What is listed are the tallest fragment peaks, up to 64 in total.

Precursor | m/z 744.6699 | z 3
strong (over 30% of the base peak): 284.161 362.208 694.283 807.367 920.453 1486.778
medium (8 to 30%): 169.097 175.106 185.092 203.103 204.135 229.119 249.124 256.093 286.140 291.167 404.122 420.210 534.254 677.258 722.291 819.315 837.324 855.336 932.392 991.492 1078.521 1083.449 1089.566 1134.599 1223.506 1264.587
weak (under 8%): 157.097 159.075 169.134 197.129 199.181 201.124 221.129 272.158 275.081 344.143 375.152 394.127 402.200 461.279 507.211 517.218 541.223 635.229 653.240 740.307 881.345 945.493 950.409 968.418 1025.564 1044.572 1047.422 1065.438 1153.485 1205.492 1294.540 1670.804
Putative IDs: {"TTTGTDYDLDASALLC[Carbamidomethyl]NESGK": "high"}
Modified residues: carbamidomethylation on C16
Formula: C91H146N24O39S
From protein: General stress protein 16U (yceD7, A0ABY3Z3W7)
Protein positions: 33-53
Taxon: Streptomyces rimosus
Stretches of unproven order: T3-Y7, G20-K21
Fragment annotation:
- 204.135: y(2) +GK
- 291.167: y(3) +S
- 420.210: y(4) +E
- 534.254: y(5) +N
- 694.283: y(6) +C[Carbamidomethyl]
- 807.367: y(7) +L
- 920.453: y(8) +L
- 991.492: y(9) +A
- 1078.521: y(10) +S
- 1264.587: y(12) +DA
- 203.103: b(2) +TT
- 740.307: b(7)
- 855.336: b(8) +D
- 968.418: b(9) +L
- 1083.449: b(10) +D
- 402.200: y(4)-H2O
- 677.258: y(6)-NH3
- 185.092: b(2)-H2O
- 286.140: b(3)-H2O
- 837.324: b(8)-H2O
- 950.409: b(9)-H2O
- 1065.438: b(10)-H2O
- 1223.506: b(12)-H2O
- 1294.540: b(13)-H2O
- 175.106: a(2)
- 159.075: internal TG
- 201.124: internal DL-CO
- 229.119: internal DL
- 272.158: internal SAL
- 275.081: internal C[Carbamidomethyl]N
- 344.143: internal DLD
- 375.152: internal TGTD
- 394.127: internal DYD
- 404.122: internal C[Carbamidomethyl]NE
- 507.211: internal DYDL

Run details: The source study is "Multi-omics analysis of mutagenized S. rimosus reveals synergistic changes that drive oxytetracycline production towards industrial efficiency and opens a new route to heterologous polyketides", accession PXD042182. Sample species: Streptomyces rimosus subsp. rimosus. Recorded for this sample: material: cells. Enzymatic digestion was performed using trypsin. Mass spectrometer used: Q Exactive HF. Fragments with a clear isotope pattern were recalculated as singly charged ions.